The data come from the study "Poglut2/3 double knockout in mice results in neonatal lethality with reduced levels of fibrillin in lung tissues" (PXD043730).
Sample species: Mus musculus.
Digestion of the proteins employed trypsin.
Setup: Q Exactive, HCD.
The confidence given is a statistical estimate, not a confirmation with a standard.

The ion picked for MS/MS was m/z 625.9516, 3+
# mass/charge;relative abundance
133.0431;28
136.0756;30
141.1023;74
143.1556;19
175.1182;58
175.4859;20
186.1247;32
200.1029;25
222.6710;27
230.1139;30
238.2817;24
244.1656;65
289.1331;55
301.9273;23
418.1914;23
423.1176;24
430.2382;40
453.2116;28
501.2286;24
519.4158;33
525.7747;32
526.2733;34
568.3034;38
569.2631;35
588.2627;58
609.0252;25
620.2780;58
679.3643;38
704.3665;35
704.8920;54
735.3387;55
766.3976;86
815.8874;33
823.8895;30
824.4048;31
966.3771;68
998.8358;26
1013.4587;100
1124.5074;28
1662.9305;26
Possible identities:
  [+57.0215]-KEEGSFQSC[+57.0215]SFC[+57.0215]KPK (low)
  K[+57.0215]EEGSFQSC[+57.0215]SFC[+57.0215]KPK (very low)
The doubt is over which residue is modified.
Organism: Mus musculus
What each peak is under the best match: y2 244.17, y5 679.36, y6 766.40, y8 1013.46, b1 186.12, b4 501.23, b5 588.26, b6 735.34, y9-NH3 1124.51, prec-NH3+++ 620.28, imm C(cam) 133.04